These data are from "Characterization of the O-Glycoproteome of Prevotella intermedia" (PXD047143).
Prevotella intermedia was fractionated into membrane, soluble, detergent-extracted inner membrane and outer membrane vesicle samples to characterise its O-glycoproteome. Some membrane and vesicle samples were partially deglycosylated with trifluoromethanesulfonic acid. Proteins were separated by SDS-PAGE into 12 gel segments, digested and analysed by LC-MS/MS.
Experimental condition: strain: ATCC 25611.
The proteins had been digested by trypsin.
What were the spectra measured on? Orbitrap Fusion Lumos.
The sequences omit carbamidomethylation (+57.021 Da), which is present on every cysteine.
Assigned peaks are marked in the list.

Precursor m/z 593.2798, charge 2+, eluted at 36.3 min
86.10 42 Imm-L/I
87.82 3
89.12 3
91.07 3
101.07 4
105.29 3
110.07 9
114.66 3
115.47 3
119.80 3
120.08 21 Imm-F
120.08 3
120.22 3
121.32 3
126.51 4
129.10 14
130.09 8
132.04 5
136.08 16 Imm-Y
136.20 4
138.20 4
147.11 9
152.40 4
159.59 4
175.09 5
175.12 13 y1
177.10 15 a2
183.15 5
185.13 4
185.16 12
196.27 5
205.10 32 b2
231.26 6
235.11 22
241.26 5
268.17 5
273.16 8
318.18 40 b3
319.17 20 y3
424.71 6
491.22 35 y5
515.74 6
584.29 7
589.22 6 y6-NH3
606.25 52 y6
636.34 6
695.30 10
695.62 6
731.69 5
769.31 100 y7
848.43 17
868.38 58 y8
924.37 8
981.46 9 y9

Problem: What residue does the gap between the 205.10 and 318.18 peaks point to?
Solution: Gap 113.08: leucine or isoleucine (L/I), residue mass 113.08.

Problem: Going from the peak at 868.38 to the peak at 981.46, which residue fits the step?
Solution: Delta = 113.08; match: leucine or isoleucine (L/I) (residue mass 113.08).

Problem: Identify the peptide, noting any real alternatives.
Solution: GFIVYN[Deamidated]GDGSR - 99%

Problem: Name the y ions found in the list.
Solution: y1, y3, y5, y6, y7, y8 and y9.